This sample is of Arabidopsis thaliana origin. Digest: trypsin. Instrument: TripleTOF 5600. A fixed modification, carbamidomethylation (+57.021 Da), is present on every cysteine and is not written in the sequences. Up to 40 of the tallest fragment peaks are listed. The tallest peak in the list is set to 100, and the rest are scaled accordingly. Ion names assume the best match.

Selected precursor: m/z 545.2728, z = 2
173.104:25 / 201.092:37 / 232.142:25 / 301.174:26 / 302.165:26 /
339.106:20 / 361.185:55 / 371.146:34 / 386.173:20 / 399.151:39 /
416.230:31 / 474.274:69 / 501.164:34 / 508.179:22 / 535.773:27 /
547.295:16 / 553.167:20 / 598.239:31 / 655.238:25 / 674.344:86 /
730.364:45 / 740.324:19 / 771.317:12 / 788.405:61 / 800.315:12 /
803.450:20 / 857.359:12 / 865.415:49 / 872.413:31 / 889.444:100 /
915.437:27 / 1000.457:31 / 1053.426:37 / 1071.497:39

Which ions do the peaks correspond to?
232.142 is y2; 361.185 is y3; 474.274 is y4; 674.344 is y6; 788.405 is y7; 889.444 is y8; 201.092 is b2; 872.413 is y8-NH3; 1000.457 is y9-H2O; 399.151 is b4-NH3; 598.239 is b6-H2O

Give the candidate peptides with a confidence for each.
1) AETNEAIEGR (99%)

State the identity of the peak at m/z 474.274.
The ion observed at m/z 474.274 is y4. It represents the last 4 residues (IEGR), charge 1+.

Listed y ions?
y2, y3, y4, y6, y7 and y8.

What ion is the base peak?
The peak at m/z 889.444 belongs to y8, i.e. the last 8 residues (TNEAIEGR), charge 1+.

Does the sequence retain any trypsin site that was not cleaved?
It has none.